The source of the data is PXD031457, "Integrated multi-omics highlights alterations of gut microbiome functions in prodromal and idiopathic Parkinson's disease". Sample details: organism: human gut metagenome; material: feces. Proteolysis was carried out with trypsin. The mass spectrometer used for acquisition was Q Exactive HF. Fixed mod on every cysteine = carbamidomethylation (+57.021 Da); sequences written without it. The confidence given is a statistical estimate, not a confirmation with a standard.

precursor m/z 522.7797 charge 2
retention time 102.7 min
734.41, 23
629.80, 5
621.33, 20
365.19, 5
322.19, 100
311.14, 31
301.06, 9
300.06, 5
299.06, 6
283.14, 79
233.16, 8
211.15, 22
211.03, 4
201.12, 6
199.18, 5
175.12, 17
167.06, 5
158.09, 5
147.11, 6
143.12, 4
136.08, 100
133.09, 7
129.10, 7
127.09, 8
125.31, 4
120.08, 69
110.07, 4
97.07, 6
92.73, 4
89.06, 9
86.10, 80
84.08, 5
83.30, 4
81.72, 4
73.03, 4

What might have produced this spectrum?
YFILADFR
Probability correct: 98%
Other possibilities: none found

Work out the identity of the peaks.
- 175.12: y1
- 322.19: y2
- 621.33: y5
- 734.41: y6
- 311.14: b2
- 158.09: y1-NH3
- 283.14: a2
- 86.10: imm L/I
- 120.08: imm F
- 136.08: imm Y

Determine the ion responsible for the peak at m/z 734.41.
The peak at m/z 734.41 comes from y6, that is, the last 6 residues (ILADFR), charge 1+.